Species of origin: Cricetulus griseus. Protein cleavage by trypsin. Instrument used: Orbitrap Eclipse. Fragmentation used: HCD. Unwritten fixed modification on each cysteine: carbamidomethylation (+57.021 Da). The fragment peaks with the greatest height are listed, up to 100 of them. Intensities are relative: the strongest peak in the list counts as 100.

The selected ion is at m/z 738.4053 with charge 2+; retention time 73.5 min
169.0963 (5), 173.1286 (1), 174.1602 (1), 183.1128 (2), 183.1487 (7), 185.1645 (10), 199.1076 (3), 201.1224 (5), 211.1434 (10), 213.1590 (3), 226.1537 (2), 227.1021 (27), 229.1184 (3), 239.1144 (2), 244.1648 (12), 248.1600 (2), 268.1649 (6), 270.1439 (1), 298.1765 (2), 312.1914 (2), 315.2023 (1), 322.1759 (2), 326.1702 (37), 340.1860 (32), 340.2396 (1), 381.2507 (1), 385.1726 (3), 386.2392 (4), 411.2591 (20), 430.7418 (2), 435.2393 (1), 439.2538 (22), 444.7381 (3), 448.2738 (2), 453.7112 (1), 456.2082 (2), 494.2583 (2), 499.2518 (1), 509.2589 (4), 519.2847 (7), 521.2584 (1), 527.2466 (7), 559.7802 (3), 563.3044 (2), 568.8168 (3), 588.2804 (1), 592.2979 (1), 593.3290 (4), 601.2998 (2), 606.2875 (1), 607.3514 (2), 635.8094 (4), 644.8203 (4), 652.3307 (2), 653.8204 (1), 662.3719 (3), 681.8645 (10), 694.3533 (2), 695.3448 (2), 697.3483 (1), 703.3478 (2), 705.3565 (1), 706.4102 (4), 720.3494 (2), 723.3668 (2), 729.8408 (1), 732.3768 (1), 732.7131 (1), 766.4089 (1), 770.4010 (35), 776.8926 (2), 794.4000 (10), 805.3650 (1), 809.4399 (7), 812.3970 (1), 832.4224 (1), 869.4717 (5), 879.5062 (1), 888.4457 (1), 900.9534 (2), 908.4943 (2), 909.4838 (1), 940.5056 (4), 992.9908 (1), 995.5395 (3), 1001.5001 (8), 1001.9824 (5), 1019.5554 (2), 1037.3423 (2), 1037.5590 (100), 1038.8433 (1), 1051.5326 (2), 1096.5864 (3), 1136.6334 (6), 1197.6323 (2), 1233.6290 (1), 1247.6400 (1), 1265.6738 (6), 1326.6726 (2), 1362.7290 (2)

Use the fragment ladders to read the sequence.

The 2+ precursor at m/z 738.4053 corresponds to a neutral mass of 1474.796 Da.

Reading from the C-terminal end, the y series starts at water plus a proton (19.018):
y2 244.1648: +225.1470 = a gap consistent with K + P
y3 315.2023: +71.0375 = A
y4 386.2392: +71.0369 = A
y? 770.4010: +384.1618 = a gap of unknown composition
y? 869.4717: +99.0707 = V
y? 940.5056: +71.0339 = A
y? 1037.5590: +97.0534 = P
y? 1136.6334: +99.0744 = V
y? 1265.6738: +129.0404 = E
y? 1362.7290: +97.0552 = P
Gap from the last y ion to MH+: 113.07 = L/I

The b series is read from the N-terminus and starts from a proton (1.007):
b2 211.1434: +210.1361 = a gap consistent with L/I + P
b3 340.1860: +129.0426 = E
b4 439.2538: +99.0678 = V
b? 706.4102: +267.1564 = a gap of unknown composition

Partial sequence: LPEVPAV[gap 384.1618]AA[gap 225.1470]. Any L could be I.

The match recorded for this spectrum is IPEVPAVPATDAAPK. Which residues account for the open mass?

384.1618 Da is PATD, whose residues add up to 384.164.
225.1470 Da is PK, whose residues add up to 225.148.
Its calculated mass is 1474.803 Da, and the precursor gives 1474.796.

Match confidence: 0.99
Fragment assignments: {"int PA": 169.10, "a2": 183.15, "int PE-CO": 199.11, "int EV-CO": 201.12, "b2": 211.14, "y2-H2O": 226.15, "int PE": 227.10, "int EV": 229.12, "y2": 244.16, "int VPA": 268.16, "int PAT": 270.14, "y3-NH3": 298.18, "a3": 312.19, "y3": 315.20, "b3-H2O": 322.18, "int PEV": 326.17, "b3": 340.19, "int PATD": 385.17, "y4": 386.24, "a4": 411.26, "y9 2+": 435.24, "b4": 439.25, "int PATDA": 456.21, "int PEVPA": 494.26, "y11 2+": 519.28, "int PATDAA": 527.25, "y12 2+": 568.82, "int PEVPAV": 593.33, "y14 2+": 681.86, "b7": 706.41, "y8": 770.40, "y9": 869.47, "y10": 940.51, "y11-H2O": 1019.56, "y11": 1037.56, "y12": 1136.63, "y13": 1265.67, "y14": 1362.73}